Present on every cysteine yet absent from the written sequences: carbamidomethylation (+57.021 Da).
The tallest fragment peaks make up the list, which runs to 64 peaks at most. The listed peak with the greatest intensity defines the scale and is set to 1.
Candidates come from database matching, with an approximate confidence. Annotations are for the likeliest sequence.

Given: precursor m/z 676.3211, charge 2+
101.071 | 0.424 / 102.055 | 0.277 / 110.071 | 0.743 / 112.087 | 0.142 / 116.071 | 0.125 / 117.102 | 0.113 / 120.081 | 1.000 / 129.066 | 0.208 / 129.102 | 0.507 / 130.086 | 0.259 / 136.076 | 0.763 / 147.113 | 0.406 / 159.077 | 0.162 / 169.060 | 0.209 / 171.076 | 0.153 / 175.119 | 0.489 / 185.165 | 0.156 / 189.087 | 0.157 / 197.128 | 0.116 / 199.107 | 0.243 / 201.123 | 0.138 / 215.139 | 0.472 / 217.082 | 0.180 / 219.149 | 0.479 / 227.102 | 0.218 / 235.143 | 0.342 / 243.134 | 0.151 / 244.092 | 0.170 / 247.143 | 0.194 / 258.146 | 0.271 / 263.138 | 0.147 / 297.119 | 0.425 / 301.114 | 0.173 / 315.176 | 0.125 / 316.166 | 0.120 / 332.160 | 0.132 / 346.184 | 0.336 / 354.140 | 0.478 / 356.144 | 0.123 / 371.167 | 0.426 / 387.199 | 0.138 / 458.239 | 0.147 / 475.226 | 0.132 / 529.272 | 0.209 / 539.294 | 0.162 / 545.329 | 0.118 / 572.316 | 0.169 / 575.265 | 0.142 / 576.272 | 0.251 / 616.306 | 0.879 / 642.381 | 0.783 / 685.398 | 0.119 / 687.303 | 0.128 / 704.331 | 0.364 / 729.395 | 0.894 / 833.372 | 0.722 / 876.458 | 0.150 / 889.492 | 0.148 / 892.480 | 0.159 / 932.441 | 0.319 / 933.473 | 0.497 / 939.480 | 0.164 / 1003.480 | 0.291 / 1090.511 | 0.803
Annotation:
102.055,immonium E
129.102,y(1)-18
130.086,y(1)-17
136.076,immonium Y
147.113,y(1)
189.087,a(2)
217.082,b(2)
545.329,y(5)
642.381,y(6)
892.480,y(8)
Sequence: TDNEYSPPTTVK [probable]
Bonds covered: 5 of 11; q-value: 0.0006; Measured neutral mass: 1350.628 Da

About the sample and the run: Source organism: Schistosoma mansoni. Protein digestion was performed with trypsin.